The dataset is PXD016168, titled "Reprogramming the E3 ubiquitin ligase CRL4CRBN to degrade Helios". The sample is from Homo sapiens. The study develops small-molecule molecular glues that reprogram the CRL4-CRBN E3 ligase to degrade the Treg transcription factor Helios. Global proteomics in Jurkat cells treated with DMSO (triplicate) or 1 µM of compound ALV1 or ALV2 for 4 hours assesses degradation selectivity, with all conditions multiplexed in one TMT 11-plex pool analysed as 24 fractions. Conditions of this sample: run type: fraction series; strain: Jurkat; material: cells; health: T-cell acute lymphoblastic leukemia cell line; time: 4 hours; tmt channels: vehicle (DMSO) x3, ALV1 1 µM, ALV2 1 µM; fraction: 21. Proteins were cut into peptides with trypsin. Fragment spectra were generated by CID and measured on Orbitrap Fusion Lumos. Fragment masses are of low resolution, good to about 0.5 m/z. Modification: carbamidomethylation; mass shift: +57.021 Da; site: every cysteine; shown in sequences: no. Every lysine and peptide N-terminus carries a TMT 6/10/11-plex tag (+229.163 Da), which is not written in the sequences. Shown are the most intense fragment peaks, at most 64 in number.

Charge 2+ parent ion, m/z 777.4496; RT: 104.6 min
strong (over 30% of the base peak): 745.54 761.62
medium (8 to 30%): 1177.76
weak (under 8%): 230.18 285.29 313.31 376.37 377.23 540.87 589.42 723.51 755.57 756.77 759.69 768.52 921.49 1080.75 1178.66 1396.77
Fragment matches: b1 377.23 | y11(2+) 589.42 | y11 1177.76 | y11 13C 1178.66
Sequences that fit:
1) M(+15.99)PPPTILSTVPR, probability 0.60